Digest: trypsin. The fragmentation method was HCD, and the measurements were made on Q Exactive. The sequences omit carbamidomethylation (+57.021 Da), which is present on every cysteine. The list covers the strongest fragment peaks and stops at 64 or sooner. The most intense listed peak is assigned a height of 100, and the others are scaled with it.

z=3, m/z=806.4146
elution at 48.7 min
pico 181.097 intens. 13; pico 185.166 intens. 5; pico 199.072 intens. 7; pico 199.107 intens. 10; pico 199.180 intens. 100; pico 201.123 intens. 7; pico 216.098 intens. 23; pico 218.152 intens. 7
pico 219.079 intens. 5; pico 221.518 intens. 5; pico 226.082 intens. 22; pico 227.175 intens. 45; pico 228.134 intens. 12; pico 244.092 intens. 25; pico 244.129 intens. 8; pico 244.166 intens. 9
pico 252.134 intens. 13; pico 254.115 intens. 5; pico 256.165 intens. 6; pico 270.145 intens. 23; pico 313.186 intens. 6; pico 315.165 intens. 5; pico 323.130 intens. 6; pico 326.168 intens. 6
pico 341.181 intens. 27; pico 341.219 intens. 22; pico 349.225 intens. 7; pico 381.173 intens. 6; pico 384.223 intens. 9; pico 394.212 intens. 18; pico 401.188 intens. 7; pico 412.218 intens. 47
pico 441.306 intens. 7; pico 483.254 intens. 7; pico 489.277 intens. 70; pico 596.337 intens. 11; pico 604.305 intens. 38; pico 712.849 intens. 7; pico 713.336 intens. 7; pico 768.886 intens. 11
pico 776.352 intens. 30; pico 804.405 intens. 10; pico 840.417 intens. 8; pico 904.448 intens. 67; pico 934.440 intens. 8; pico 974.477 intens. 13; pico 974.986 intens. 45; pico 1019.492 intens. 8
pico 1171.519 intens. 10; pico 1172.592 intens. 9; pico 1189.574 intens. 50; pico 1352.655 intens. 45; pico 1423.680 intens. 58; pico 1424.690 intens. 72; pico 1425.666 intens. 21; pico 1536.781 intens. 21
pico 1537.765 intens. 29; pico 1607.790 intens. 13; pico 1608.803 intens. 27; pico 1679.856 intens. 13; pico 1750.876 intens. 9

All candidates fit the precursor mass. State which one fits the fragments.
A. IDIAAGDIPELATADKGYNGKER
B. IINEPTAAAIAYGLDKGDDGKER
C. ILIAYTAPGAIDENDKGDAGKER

The peptide is IINEPTAAAIAYGLDKGDDGKER (B). Matched b and y ion counts: 1 for A, 14 for B and 2 for C.

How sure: 99%
Peak annotations: y4 at 489.277 | y5 at 604.305 | y7 at 776.352 | y8 at 904.448 | y11 at 1189.574 | y12 at 1352.655 | y13 at 1423.680 | y14 at 1536.781 | y14 2+ at 768.886 | y15 at 1607.790 | y15 2+ at 804.405 | y19 2+ at 974.477 | b2 at 227.175 | b3 at 341.219 | a2 at 199.180 | int PT-H2O at 181.097 | int PT at 199.107 | int NE-CO at 216.098 | int NE-H2O at 226.082 | int IN at 228.134 | int NE at 244.092 | int DK at 244.129 | int PTA-H2O at 252.134 | int AAI at 256.165 | int PTA at 270.145 | int GKE at 315.165 | int PTAA at 341.181 | int PTAAA at 412.218 | y13 13C at 1424.690